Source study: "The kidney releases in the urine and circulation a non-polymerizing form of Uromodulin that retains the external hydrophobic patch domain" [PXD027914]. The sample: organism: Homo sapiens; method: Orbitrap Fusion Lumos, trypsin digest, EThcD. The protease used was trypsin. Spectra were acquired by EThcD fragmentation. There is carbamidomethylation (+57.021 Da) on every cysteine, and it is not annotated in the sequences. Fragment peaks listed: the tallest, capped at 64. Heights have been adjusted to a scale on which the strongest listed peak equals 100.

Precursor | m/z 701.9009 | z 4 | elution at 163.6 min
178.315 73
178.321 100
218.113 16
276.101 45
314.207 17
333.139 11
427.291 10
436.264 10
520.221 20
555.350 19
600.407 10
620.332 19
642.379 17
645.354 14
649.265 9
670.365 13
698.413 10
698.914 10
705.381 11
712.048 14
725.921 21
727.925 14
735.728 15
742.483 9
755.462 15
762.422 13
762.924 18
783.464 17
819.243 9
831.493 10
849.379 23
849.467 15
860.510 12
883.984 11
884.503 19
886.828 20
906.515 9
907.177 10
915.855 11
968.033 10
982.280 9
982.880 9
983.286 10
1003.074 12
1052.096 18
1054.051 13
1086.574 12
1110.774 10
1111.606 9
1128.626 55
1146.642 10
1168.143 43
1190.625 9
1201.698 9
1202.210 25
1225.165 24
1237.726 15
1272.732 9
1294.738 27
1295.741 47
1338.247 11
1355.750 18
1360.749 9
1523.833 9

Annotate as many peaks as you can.
600.407 y5; 742.483 y7 +AA; 436.264 y8++ +E; 698.413 y13++; 783.464 y15++ +VA; 725.921 z14++; 860.510 z17++ +AVV; 1003.074 z20++ +AVD; 1201.698 z24++; 1294.738 z26++ +DA; 906.515 z27+++ +E; 620.332 b13++; 705.381 b15++ +VA; 712.048 b22+++; 735.728 b23+++ +A; 886.828 b27+++; 218.113 c2 +AE; 333.139 c3 +D; 645.354 c6 +ALK; 1086.574 c11; 1355.750 c14 +AVV; 1523.833 c16 +AP; 762.422 c16++; 883.984 c18++ +DK; 1111.606 c23++; 1168.143 c24++ +L; 1225.165 c25++ +N; 1338.247 c27++ +LI; 698.914 y13++ 13C; 762.924 c16++ 13C

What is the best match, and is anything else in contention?
AEDALKVGAVDAVVAPDKLAEAALNLIK
Assignment confidence: high

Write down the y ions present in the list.
y5, y7, y8, y13 and y15.